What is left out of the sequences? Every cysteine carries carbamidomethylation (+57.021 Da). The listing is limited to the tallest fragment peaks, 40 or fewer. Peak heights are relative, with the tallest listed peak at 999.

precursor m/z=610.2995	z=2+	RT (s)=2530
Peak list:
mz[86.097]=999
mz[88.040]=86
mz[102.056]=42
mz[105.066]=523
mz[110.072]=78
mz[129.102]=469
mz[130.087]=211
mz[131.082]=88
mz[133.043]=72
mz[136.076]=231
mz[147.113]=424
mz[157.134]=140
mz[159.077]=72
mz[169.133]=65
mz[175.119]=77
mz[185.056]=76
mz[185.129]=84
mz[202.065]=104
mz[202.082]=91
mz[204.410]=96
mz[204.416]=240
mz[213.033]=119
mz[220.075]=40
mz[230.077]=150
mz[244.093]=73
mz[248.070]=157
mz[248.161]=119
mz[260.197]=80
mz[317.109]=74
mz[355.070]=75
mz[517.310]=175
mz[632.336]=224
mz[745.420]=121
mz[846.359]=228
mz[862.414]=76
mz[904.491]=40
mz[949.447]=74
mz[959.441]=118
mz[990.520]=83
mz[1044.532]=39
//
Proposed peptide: DNSGTIDAGTLR
Match confidence: 99%
Modifications: none
Theoretical neutral mass: 1218.5840 Da
Intensity explained: 34%
Backbone bonds with an ion: 6 of 11
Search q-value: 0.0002
Precursor neutral mass: 1218.584 Da
Order not fixed by the main ion series: D1-N2, G4-T5, A8-L11
Marked peaks: Imm-L/I (86.097) | a1 (88.040) | y1 (175.119) | a2 (202.082) | b2 (230.077) | DAG internal (244.093) | b3 (317.109) | y5 (517.310) | y6 (632.336) | y7 (745.420) | y10 (990.520)

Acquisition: Enzymatic digestion was performed using trypsin. Mass spectrometer: Q Exactive.